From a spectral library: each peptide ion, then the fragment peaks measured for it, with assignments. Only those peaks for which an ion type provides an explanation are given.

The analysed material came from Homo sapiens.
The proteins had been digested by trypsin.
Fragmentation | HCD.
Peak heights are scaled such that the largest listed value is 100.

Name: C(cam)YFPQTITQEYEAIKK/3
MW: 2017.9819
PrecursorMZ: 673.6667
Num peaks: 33
101.071 20 Imm-Q
102.055 11 Imm-E
120.081 45 Imm-F
129.102 75 y1-H2O
130.086 20 y1-NH3
133.043 20 a1
136.076 71 Imm-Y
147.113 38 y1
157.133 21 internal-AI-CO
185.128 11 internal-AI
187.144 8 internal-TI-CO
215.139 9 internal-TI
226.118 23 internal-PQ
230.113 8 internal-QT
258.108 10 internal-QE
275.207 16 y2
296.106 100 a2
309.155 17 internal-PQT-H2O
324.101 44 b2
327.166 14 internal-PQT
459.324 8 y4
471.169 31 b3
555.297 8 y9^2
696.277 7 b5
751.435 11 y6
774.915 36 y13^2
779.316 8 b6-H2O
797.326 9 b6
848.449 18 y14^2
880.475 14 y7
1008.534 11 y8
1109.581 30 y9
1323.712 9 y11
Confidence in the match: 0.99

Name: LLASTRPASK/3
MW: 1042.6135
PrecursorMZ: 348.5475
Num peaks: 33
129.103 13 y1-H2O
130.087 9 y1-NH3
131.082 5 internal-AS-CO
147.114 11 y1
157.135 12 internal-LA-CO
159.078 5 internal-AS
185.130 9 internal-LA
199.182 54 a2
216.135 4 y2-H2O
227.177 12 b2
234.146 8 y2
305.184 1 y3
330.198 4 y6^2
345.190 3 internal-STR
364.706 1 y7-H2O^2
365.203 2 y7-NH3^2
373.714 23 y7^2
400.228 9 y8-H2O^2
402.239 8 y4
409.233 100 y8^2
416.229 6 internal-ASTR
456.770 4 y9-H2O^2
465.775 33 y9^2
541.316 1 y5-NH3
558.336 4 y5
641.377 4 y6-H2O
642.366 3 y6-NH3
659.387 19 y6
728.411 6 y7-H2O
746.421 40 y7
799.444 2 y8-H2O
800.435 2 y8-NH3
817.458 19 y8
Confidence in the match: 0.99

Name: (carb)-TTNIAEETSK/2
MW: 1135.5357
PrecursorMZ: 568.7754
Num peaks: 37
84.045 6 Imm-E-H2O
84.081 8 Imm-K-NH3
86.097 12 Imm-L/I
87.056 5 Imm-N
102.055 3 Imm-E
117.066 6 a1
129.102 9 y1-H2O
130.086 12 y1-NH3
145.061 23 b1
147.113 10 y1
198.088 5 internal-TN-H2O
200.140 11 internal-NI-CO
201.087 4 internal-AE
216.098 14 internal-TN
216.134 3 y2-H2O
228.098 14 b2-H2O
228.133 6 internal-NI
234.145 14 y2
329.181 3 internal-TNI
330.130 4 internal-AEE
332.157 2 a3
335.193 17 y3
342.140 14 b3-H2O
360.152 17 b3
428.215 7 internal-NIAE
446.225 5 y8^2
464.235 16 y4
473.237 9 b4
575.268 6 y5-H2O
593.278 27 y5
646.305 7 y6-H2O
664.315 100 y6
777.399 26 y7
874.415 8 y8-NH3
891.443 22 y8
975.469 5 y9-NH3
992.489 7 y9
Confidence in the match: 0.99

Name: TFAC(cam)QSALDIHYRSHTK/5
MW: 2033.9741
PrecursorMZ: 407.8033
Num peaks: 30
147.113 21 y1
157.133 23 internal-AL-CO
159.077 9 internal-SA
185.129 7 internal-AL
201.124 15 internal-LD-CO
221.128 100 a2
229.119 9 internal-LD
232.075 15 internal-AC(cam)
248.161 17 y2
249.124 54 b2
251.151 7 internal-IH
300.155 7 internal-ALD
320.160 41 b3
347.858 11 y8^3
366.179 8 internal-DIH
396.212 12 y6^2
423.897 13 y10^3
455.735 15 y7-H2O^2
464.741 56 y7^2
480.194 11 b4
512.283 13 y8-H2O^2
521.284 40 y8^2
569.791 23 y9-H2O^2
578.797 98 y9^2
626.338 11 y10-H2O^2
626.832 10 y10-NH3^2
628.353 10 y5
635.339 58 y10^2
791.415 34 y6
928.477 14 y7
Confidence in the match: 0.99

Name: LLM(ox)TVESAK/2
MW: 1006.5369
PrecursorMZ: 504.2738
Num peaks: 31
129.102 26 y1-H2O
130.086 16 y1-NH3
147.113 22 y1
199.180 100 a2
201.123 15 y2-NH3
218.150 7 y2
227.175 29 b2
229.118 5 internal-VE
249.090 9 internal-M(ox)T
261.126 6 internal-LM(ox)
305.181 27 y3
310.212 4 b3-CH4SO
348.157 5 internal-M(ox)TV
359.192 4 y7-CH4SO^2
374.210 7 b3
382.184 9 y7-H2O^2
391.190 7 y7^2
415.734 7 y8-CH4SO^2
416.211 10 y4-H2O
434.224 26 y4
438.728 8 y8-H2O^2
447.733 13 y8^2
477.199 5 internal-M(ox)TVE
533.293 23 y5
616.328 8 y6-H2O
634.339 75 y6
717.375 83 y7-CH4SO
763.363 15 y7-H2O
781.374 89 y7
830.459 14 y8-CH4SO
894.458 14 y8
Confidence in the match: 0.99